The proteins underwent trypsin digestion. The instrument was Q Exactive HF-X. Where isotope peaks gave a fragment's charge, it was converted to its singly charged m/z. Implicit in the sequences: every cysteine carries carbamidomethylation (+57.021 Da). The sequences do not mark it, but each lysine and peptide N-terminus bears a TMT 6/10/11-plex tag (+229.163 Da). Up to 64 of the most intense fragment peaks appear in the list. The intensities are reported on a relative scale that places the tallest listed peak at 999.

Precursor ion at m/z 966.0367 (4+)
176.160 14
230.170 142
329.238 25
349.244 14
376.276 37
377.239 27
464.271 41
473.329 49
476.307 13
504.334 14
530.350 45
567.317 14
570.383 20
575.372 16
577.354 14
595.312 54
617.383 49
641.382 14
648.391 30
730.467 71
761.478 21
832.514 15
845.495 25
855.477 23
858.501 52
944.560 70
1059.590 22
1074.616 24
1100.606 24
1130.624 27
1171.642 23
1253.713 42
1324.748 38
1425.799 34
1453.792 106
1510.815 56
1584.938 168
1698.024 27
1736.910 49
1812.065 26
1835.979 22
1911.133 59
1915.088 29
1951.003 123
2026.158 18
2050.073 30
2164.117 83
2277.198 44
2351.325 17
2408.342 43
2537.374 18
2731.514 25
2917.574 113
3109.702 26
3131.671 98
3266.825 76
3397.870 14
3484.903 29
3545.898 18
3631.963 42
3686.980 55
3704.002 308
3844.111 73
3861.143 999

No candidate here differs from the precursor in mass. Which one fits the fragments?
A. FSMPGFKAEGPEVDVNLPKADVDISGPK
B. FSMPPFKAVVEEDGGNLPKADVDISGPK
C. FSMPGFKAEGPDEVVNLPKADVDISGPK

The answer is A. Per candidate, the matched b and y ions number 36 for A, 24 for B and 33 for C.

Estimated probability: 0.99
Peak identities: prec at 3861.143, y11 at 1584.938, intact tag at 230.170, b14 at 1951.003, b21 at 2917.574, b9 at 1453.792, b23 at 3131.671, b16 at 2164.117, y25 at 3266.825, y5 at 730.467, y7 at 944.560, y14 at 1911.133, b10 at 1510.815, b3 at 595.312, y4 at 617.383, y2 at 473.329, b12 at 1736.910, y3 at 530.350, b17 at 2277.198, y19 at 2408.342, b7 at 1253.713, b2 at 464.271, b8 at 1324.748, y1 at 376.276, a9 at 1425.799, b15 at 2050.073, y27 at 3484.903, y12 at 1698.024, b1 at 377.239, y9 at 1130.624, y13 at 1812.065, b19 at 2731.514, y6 at 845.495, int(PKADVD) at 855.477, b13 at 1835.979, y8 at 1059.590, y15 at 2026.158, y20 at 2537.374, y18 at 2351.325, a1 at 349.244, a3 at 567.317, int(PKAD) at 641.382, y26 at 3397.870